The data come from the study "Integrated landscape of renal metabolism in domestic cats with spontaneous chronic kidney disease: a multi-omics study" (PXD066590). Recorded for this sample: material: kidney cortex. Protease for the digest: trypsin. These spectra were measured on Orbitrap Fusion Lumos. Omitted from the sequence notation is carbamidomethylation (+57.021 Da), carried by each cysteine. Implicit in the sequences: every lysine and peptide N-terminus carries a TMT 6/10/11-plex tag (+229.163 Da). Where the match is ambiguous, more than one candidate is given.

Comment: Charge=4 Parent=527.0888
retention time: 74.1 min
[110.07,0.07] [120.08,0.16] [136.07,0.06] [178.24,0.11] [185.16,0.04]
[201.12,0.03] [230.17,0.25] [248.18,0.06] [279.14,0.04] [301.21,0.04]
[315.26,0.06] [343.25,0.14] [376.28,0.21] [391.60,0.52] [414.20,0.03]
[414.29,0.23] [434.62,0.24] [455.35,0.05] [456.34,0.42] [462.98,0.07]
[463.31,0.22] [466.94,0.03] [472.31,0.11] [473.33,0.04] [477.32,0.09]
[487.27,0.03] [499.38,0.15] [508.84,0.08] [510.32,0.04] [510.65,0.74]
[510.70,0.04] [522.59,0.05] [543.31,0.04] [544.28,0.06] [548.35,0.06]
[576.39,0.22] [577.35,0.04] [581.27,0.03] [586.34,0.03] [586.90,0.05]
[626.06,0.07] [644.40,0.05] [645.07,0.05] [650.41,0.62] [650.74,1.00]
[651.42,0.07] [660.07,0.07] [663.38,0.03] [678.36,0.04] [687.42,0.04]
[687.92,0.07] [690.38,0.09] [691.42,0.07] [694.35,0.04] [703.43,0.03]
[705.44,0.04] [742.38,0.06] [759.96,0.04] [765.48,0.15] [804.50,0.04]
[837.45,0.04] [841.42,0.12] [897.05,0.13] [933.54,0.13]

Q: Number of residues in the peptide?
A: Number of residues: 10.

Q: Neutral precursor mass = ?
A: That works out to 2104.326 Da: (m/z − 1.00728) × 4.

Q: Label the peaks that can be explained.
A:
  376.28 y1 +K
  463.31 y2 +S
  576.39 y3 +I
  691.42 y4 +D
  804.50 y5 +L
  933.54 y6 +E
  759.96 y9²⁺ +LKD
  586.90 b4²⁺
  391.60 b4³⁺
  651.42 b5²⁺ +E
  434.62 b5³⁺
  472.31 b6³⁺ +L
  765.48 b7²⁺ +D
  510.65 b7³⁺
  548.35 b8³⁺ +I
  577.35 b9³⁺ +S
  522.59 p-H2O⁴⁺
  230.17 tag ion

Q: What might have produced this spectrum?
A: KLKDELDISK, probability 0.99

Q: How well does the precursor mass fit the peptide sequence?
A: By calculation the m/z is 527.0892, which means an error of -0.8 ppm.

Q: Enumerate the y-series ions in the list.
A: y1, y2, y3, y4, y5, y6 and y9.

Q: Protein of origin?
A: B-cell receptor-associated protein (BCAP31, A0ABI7VTQ7), residues 307 to 316.

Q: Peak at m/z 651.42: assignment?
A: That's b5²⁺ at m/z 651.42, in other words the first 5 residues (KLKDE), charge 2+.